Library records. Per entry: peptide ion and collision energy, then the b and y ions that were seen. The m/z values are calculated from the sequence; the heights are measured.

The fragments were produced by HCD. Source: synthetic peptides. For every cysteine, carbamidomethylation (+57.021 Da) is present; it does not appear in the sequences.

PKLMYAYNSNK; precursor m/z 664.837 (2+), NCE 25
(1103.519 : 999) (y9)
(226.155 : 678) (b2)
(990.435 : 524) (y8)
(859.394 : 412) (y7)
(616.311 : 354) (y10^2)
(339.239 : 329) (b3)
(696.331 : 256) (y6)
(470.280 : 204) (b4)
(633.343 : 186) (b5)
(625.294 : 184) (y5)
(704.380 : 116) (b6)
(147.113 : 86) (y1)
(462.231 : 78) (y4)
(867.443 : 62) (b7)
(1182.561 : 62) (b10)
(348.188 : 53) (y3)
(1231.614 : 53) (y10)
(981.486 : 41) (b8)
(261.156 : 37) (y2)
(591.784 : 18) (b10^2)

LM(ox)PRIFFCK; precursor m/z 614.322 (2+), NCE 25
(967.518 : 999) (y7)
(307.143 : 523) (y2)
(147.113 : 519) (y1)
(921.502 : 516) (b7)
(261.127 : 367) (b2)
(484.263 : 331) (y7^2)
(1081.532 : 330) (b8)
(557.780 : 283) (y8^2)
(454.212 : 194) (y3)
(774.433 : 170) (b6)
(541.270 : 95) (b8^2)
(461.254 : 79) (b7^2)
(514.281 : 68) (b4)
(627.365 : 47) (b5)

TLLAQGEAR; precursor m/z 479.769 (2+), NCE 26
(744.400 : 999) (y7)
(631.316 : 890) (y6)
(215.139 : 772) (b2)
(560.279 : 424) (y5)
(432.220 : 321) (y4)
(372.704 : 256) (y7^2)
(328.223 : 248) (b3)
(175.119 : 100) (y1)
(280.643 : 56) (y5^2)
(713.383 : 53) (b7)
(246.156 : 51) (y2)
(399.260 : 48) (b4)
(429.246 : 41) (y8^2)

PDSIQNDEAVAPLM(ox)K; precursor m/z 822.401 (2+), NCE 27
(504.285 : 999) (y4)
(575.322 : 505) (y5)
(300.119 : 342) (b3)
(1231.599 : 200) (y11)
(1140.517 : 195) (b11)
(1103.540 : 194) (y10)
(541.262 : 172) (b5)
(213.087 : 160) (b2)
(294.148 : 160) (y2)
(413.203 : 137) (b4)
(1069.480 : 133) (b10)
(770.332 : 122) (b7)
(745.428 : 113) (y7)
(874.470 : 102) (y8)
(674.391 : 85) (y6)
(970.411 : 83) (b9)
(989.497 : 79) (y9)
(147.113 : 76) (y1)
(655.305 : 72) (b6)
(899.374 : 61) (b8)
(407.232 : 48) (y3)
(1344.683 : 39) (y12)
(1431.715 : 38) (y13)
(716.361 : 37) (y13^2)
(1350.654 : 31) (b13)
(1546.742 : 27) (y14)
(616.303 : 19) (y11^2)

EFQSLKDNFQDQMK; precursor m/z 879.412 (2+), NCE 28
(1153.531 : 999) (y9)
(1025.436 : 729) (y8)
(741.356 : 613) (y12^2)
(1353.647 : 593) (y11)
(1266.615 : 455) (y10)
(677.327 : 432) (y11^2)
(406.212 : 417) (y3)
(1352.612 : 402) (b11)
(521.239 : 379) (y4)
(910.409 : 371) (y7)
(814.891 : 358) (y13^2)
(848.415 : 350) (b7)
(278.153 : 307) (y2)
(147.113 : 303) (y1)
(405.177 : 274) (b3)
(492.209 : 256) (b4)
(649.297 : 227) (y5)
(796.366 : 220) (y6)
(1481.705 : 180) (y12)
(577.269 : 171) (y9^2)
(962.458 : 149) (b8)
(740.839 : 148) (b12^2)

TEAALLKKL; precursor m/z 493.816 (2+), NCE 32
(231.098 : 999) (b2)
(756.534 : 684) (y7)
(302.135 : 369) (b3)
(260.197 : 293) (y2)
(388.292 : 289) (y3)
(685.497 : 237) (y6)
(501.376 : 205) (y4)
(614.460 : 185) (y5)
(373.172 : 152) (b4)
(378.771 : 145) (y7^2)
(443.292 : 86) (y8^2)
(885.577 : 69) (y8)
(132.102 : 65) (y1)
(486.256 : 63) (b5)
(343.252 : 34) (y6^2)
(855.530 : 29) (b8)
(307.734 : 26) (y5^2)
(428.269 : 24) (b8^2)
(599.340 : 22) (b6)

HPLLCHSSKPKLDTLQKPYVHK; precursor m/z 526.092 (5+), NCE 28
(643.345 : 999) (b11^2)
(643.356 : 999) (y5)
(619.333 : 813) (b16^3)
(576.647 : 515) (b15^3)
(322.182 : 407) (y5^2)
(147.113 : 319) (y1)
(505.270 : 230) (b13^3)
(235.119 : 218) (b2)
(623.691 : 216) (y16^3)
(557.324 : 213) (y9^2)
(614.838 : 184) (y10^2)
(379.692 : 159) (b6^2)
(669.378 : 159) (y17^3)
(466.927 : 154) (b12^3)
(760.416 : 132) (y19^3)
(423.208 : 127) (b7^2)
(671.380 : 127) (y11^2)
(538.952 : 126) (b14^3)
(781.760 : 121) (b20^3)
(284.172 : 117) (y2)
(662.031 : 115) (b17^3)
(771.451 : 107) (y6)
(783.954 : 106) (y13^2)
(530.771 : 106) (b9^2)
(429.233 : 104) (b11^3)
(546.303 : 100) (y4)
(594.681 : 86) (y15^3)
(928.496 : 84) (b16^2)
(864.467 : 64) (b15^2)
(383.240 : 63) (y3)
(311.163 : 38) (b5^2)

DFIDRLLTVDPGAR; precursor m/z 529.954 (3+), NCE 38
(400.230 : 999) (y4)
(175.119 : 109) (y1)
(647.315 : 78) (b5)
(200.619 : 71) (y4^2)
(263.103 : 69) (b2)
(760.399 : 55) (b6)
(663.380 : 55) (y12^2)
(303.178 : 54) (y3)
(715.373 : 52) (y7)
(515.257 : 49) (y5)
(873.483 : 30) (b7)
(614.326 : 28) (y6)
(974.531 : 23) (b8)
(606.838 : 22) (y11^2)
(549.325 : 13) (y10^2)
(1188.626 : 13) (b10)
(376.187 : 8) (b3)

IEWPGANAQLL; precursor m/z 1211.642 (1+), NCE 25
(783.436 : 999) (y8)
(969.515 : 440) (y9)
(1080.547 : 230) (b10)
(967.463 : 178) (b9)
(839.405 : 147) (b8)
(654.325 : 91) (b6)
(768.367 : 70) (b7)
(558.325 : 22) (y5)
(429.213 : 20) (b3)
(373.245 : 10) (y3)
(629.362 : 10) (y6)
(1098.558 : 10) (y10)
(583.287 : 8) (b5)
(686.383 : 5) (y7)

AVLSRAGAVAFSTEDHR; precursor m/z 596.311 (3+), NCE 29
(808.911 : 999) (y15^2)
(744.327 : 988) (y6)
(896.531 : 939) (b10)
(726.426 : 724) (b8)
(312.178 : 659) (y2)
(891.396 : 562) (y7)
(825.494 : 555) (b9)
(657.295 : 434) (y5)
(171.113 : 427) (b2)
(962.433 : 326) (y8)
(446.201 : 311) (y7^2)
(372.667 : 234) (y6^2)
(752.369 : 222) (y14^2)
(413.251 : 215) (b9^2)
(556.247 : 205) (y4)
(481.720 : 180) (y8^2)
(448.769 : 164) (b10^2)
(175.119 : 157) (y1)
(1043.600 : 155) (b11)
(655.389 : 150) (b7)
(427.205 : 128) (y3)
(363.716 : 124) (b8^2)
(329.151 : 110) (y5^2)
(858.445 : 59) (y16^2)
(522.303 : 41) (b11^2)
(1130.632 : 40) (b12)
(531.254 : 37) (y9^2)
(284.197 : 30) (b3)
(527.330 : 29) (b5)
(708.853 : 24) (y13^2)
(1475.749 : 22) (b15)
(565.819 : 22) (b12^2)
(806.908 : 21) (b16^2)
(156.593 : 10) (y2^2)

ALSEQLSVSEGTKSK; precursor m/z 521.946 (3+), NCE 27
(690.354 : 999) (y13^2)
(185.128 : 188) (b2)
(736.384 : 179) (y7)
(922.484 : 164) (y9)
(582.317 : 105) (y11^2)
(520.309 : 75) (y5)
(646.838 : 74) (y12^2)
(835.452 : 70) (y8)
(1035.568 : 67) (y10)
(518.288 : 56) (y10^2)
(746.896 : 49) (y14^2)
(649.352 : 45) (y6)
(368.695 : 41) (y7^2)
(461.746 : 34) (y9^2)
(234.145 : 30) (y2)
(272.160 : 24) (b3)
(147.113 : 19) (y1)
(1163.627 : 18) (y11)
(418.230 : 16) (y8^2)
(463.287 : 14) (y4)
(362.240 : 13) (y3)
(529.262 : 8) (b5)
(642.346 : 8) (b6)
(260.658 : 6) (y5^2)
(401.203 : 5) (b4)
(729.378 : 5) (b7)
(325.179 : 3) (y6^2)

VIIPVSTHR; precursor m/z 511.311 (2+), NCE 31
(599.326 : 999) (y5)
(809.463 : 992) (y7)
(405.235 : 779) (y7^2)
(213.160 : 126) (b2)
(175.119 : 42) (y1)
(461.777 : 22) (y8^2)
(300.167 : 4) (y5^2)